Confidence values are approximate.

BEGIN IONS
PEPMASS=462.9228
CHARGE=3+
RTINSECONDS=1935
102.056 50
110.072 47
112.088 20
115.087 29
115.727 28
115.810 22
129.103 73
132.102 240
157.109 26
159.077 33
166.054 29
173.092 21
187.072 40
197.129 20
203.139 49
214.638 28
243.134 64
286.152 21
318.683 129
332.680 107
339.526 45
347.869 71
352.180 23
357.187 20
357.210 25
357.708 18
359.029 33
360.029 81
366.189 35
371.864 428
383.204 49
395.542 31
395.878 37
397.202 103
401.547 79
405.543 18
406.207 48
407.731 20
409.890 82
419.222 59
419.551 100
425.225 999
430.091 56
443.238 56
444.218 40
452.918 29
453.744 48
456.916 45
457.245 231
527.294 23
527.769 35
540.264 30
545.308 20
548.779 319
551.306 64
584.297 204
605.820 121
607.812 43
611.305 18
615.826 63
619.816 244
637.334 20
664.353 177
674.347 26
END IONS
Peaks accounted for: 102.056 -> imm. E | 112.088 -> imm. R-NH3 | 132.102 -> y1 | 203.139 -> y2 | 286.152 -> b2 | 357.187 -> b3 | 357.210 -> b6^2 | 444.218 -> b4 | 456.916 -> parent-H2O^3 | 457.245 -> parent-NH3^3 | 527.294 -> y5-H2O | 545.308 -> y5 | 548.779 -> b9-NH3^2 | 551.306 -> y10^2 | 584.297 -> b10-NH3^2 | 615.826 -> y11^2 | 619.816 -> b11-NH3^2 | 674.347 -> y6
Likeliest peptide: REASLRERDAAL
Match confidence: 99%
Precursor error: +6.5 ppm | Share of listed intensity explained: 32% | Organism: Homo sapiens | Neutral mass: 1385.747 Da

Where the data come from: Source organism: Homo sapiens. The sample: strain: HAP1; material: cultured cells; extract: HLA class I immunopeptides (W6/32 immunoprecipitation). Measurement was carried out with no protease digestion. How were the spectra acquired? On Q Exactive HF, using HCD.